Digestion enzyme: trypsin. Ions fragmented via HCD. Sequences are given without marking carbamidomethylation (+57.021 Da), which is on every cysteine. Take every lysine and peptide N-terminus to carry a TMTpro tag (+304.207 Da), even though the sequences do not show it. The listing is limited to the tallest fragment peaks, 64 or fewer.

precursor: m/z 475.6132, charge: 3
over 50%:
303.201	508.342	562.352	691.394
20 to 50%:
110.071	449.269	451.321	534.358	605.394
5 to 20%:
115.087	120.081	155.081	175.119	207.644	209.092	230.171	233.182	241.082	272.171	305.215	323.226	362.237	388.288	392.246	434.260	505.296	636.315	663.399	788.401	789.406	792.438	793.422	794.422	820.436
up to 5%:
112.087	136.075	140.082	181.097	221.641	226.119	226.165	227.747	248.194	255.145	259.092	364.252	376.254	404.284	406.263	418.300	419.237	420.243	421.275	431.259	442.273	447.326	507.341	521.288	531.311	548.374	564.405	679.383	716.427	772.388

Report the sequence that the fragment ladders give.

A precursor at m/z 475.6132 with charge 3+ means a neutral mass of 1423.818 Da.

Start at 19.018 (water plus a proton) and follow the y series from the C-terminus:
y1 451.321: +432.303 = K(+304.21)
y2 508.342: +57.021 = G
y3 605.394: +97.052 = P
Step from the final y ion to the whole peptide (MH+): 819.43 = an open gap

The b series is read from the N-terminus and starts from a proton (1.007):
b1 392.246: +391.239 = S with the terminal +304.21
b2 449.269: +57.023 = G
b3 562.352: +113.083 = L/I
b4 691.394: +129.042 = E
b5 820.436: +129.042 = E
Subtract the last b ion from the whole peptide (MH+, less water): 586.38 = an open gap

Peptide: SGLEEPGK | calculated mass: 1423.817 Da. The mass differences alone cannot distinguish L from I.

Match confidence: 99%
Interpreted peaks:
  155.081 internal-PG
  226.165 y1^2
  241.082 internal-EE-18
  259.092 internal-EE
  303.201 y3^2
  305.215 whole tag
  364.252 a1
  392.246 b1
  421.275 a2
  431.259 b2-18
  449.269 b2
  451.321 y1
  508.342 y2
  534.358 a3
  562.352 b3
  605.394 y3
  663.399 a4
  691.394 b4
  716.427 y4-18
  792.438 a5
  820.436 b5